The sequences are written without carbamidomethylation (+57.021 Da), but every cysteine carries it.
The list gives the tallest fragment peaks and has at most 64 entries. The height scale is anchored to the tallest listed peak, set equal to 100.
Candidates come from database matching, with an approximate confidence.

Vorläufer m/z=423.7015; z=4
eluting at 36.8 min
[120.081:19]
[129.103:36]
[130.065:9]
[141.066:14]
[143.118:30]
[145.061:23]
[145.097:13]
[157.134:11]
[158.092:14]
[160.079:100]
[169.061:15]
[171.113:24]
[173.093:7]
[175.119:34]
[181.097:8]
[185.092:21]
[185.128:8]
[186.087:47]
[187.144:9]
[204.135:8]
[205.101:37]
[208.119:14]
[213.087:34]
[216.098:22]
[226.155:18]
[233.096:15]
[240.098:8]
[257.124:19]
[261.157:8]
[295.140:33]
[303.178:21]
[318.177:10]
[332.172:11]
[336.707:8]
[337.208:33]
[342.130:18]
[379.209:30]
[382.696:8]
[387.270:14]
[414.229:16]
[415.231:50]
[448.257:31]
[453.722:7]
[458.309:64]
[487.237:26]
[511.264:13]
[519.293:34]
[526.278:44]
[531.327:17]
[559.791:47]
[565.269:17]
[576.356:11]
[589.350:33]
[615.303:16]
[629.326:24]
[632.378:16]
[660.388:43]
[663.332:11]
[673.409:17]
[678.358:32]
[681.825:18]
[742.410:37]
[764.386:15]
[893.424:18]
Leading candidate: MTPDEPKETHFGFR (0.99)
Modified residues: none; Chemical formula: C75H110N20O23S; Precursor mass error: -0.3 ppm; Bond coverage: 10 of 13; Neutral mass: 1690.777 Da; Residues whose order the peaks leave open: M1-T2, D4-E5, G12-F13
Peak assignments:
[120.081:19] (imm. F)
[129.103:36] (unassigned)
[130.065:9] (unassigned)
[141.066:14] (unassigned)
[143.118:30] (unassigned)
[145.061:23] (unassigned)
[145.097:13] (unassigned)
[157.134:11] (unassigned)
[158.092:14] (y1-NH3)
[160.079:100] (unassigned)
[169.061:15] (unassigned)
[171.113:24] (unassigned)
[173.093:7] (unassigned)
[175.119:34] (y1)
[181.097:8] (unassigned)
[185.092:21] (unassigned)
[185.128:8] (unassigned)
[186.087:47] (unassigned)
[187.144:9] (unassigned)
[204.135:8] (unassigned)
[205.101:37] (a2)
[208.119:14] (unassigned)
[213.087:34] (unassigned)
[216.098:22] (unassigned)
[226.155:18] (unassigned)
[233.096:15] (b2)
[240.098:8] (unassigned)
[257.124:19] (unassigned)
[261.157:8] (unassigned)
[295.140:33] (unassigned)
[303.178:21] (unassigned)
[318.177:10] (unassigned)
[332.172:11] (y5(2+))
[336.707:8] (unassigned)
[337.208:33] (unassigned)
[342.130:18] (internal PDE)
[379.209:30] (y3)
[382.696:8] (y6(2+))
[387.270:14] (unassigned)
[414.229:16] (unassigned)
[415.231:50] (unassigned)
[448.257:31] (unassigned)
[453.722:7] (unassigned)
[458.309:64] (unassigned)
[487.237:26] (y12(3+))
[511.264:13] (y8(2+))
[519.293:34] (unassigned)
[526.278:44] (y4)
[531.327:17] (unassigned)
[559.791:47] (y9(2+))
[565.269:17] (unassigned)
[576.356:11] (unassigned)
[589.350:33] (unassigned)
[615.303:16] (y10-H2O(2+))
[629.326:24] (unassigned)
[632.378:16] (unassigned)
[660.388:43] (unassigned)
[663.332:11] (y5)
[673.409:17] (unassigned)
[678.358:32] (unassigned)
[681.825:18] (y11(2+))
[742.410:37] (unassigned)
[764.386:15] (y6)
[893.424:18] (y7)
Apparently also in the isolation window: TLREELLPGNK, 3+, precursor 423.91. Ions: y2 261.157, y3 318.177, y4 415.231, b5 629.326, b6 742.410

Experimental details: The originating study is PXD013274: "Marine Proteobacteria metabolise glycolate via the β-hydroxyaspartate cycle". Source organism: Paracoccus denitrificans PD1222. Conditions of this sample: strain: PD1222; material: cells; time: mid-exponential phase; extract: SDS lysate, tryptic peptides (SP3). Proteins were subjected to digestion with trypsin. Run on Q Exactive.